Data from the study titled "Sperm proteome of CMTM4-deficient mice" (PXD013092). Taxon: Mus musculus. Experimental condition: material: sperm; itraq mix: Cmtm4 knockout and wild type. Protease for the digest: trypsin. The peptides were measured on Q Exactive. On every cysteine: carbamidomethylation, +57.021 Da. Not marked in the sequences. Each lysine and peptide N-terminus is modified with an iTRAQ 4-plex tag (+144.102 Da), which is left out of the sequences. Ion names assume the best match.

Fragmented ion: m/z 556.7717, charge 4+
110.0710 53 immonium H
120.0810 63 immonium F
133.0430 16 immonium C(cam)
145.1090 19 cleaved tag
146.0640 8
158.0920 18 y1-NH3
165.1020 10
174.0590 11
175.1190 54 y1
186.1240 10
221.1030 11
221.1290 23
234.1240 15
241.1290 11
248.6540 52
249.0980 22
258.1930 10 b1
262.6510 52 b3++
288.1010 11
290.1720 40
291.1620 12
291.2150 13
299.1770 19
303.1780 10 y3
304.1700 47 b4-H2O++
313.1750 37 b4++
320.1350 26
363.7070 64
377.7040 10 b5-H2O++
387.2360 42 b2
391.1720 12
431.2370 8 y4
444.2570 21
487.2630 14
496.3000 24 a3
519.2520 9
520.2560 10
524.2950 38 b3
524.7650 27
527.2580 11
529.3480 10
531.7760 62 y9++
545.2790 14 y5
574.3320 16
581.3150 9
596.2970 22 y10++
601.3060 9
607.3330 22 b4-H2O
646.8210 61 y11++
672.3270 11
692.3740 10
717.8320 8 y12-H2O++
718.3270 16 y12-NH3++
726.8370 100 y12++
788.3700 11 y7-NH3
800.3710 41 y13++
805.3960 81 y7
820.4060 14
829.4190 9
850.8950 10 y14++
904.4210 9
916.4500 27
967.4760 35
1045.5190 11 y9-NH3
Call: LEHTFCTETRPYNQGAR
Estimated probability: 99%
Other contenders: -
Precursor mass error: -1.6 ppm
Matched intensity: 61%
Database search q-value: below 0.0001
Protein: Methylthioribose-1-phosphate isomerase (Mri1, Q9CQT1)
Species: Mus musculus
Stretches of unproven order: T9-R10, P11-Y12, G15-A16